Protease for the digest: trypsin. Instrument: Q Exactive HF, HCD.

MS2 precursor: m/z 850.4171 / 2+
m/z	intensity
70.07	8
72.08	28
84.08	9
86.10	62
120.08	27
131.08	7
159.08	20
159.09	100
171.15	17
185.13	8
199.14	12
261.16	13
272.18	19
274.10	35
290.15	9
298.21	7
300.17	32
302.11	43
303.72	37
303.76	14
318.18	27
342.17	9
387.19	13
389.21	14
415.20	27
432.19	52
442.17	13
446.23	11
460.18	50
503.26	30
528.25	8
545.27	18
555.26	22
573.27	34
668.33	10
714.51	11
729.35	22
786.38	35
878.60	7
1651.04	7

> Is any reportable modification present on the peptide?
No reportable modification.

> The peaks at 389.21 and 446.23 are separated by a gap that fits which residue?
The separation is 57.02, consistent with glycine (G) at residue mass 57.02.

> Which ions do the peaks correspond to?
mz,ion
70.07,imm P
84.08,imm K-NH3
86.10,imm L/I
131.08,a2+
159.08,b2+
159.09,imm W
261.16,y3+
272.18,WL-CO internal
274.10,b3+
300.17,WL internal
302.11,DW internal
318.18,y4+
389.21,y5+
415.20,DWL internal
432.19,a4+
442.17,b4-H2O+
446.23,y6+
460.18,b4+
503.26,y7+
545.27,a5+
555.26,b5-H2O+
573.27,b5+
729.35,y9+
786.38,y10+

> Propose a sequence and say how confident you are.
SADWLIDLGPEGGAGGGK
Confidence in the match: 99%
Other contenders: none close

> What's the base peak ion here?
The m/z 159.09 peak is imm W, meaning the immonium ion of tryptophan.

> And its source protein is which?
UvrABC system protein A (uvrA, A0ABN9YX64), residues 903 to 920.

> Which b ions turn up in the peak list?
b2, b3, b4 and b5.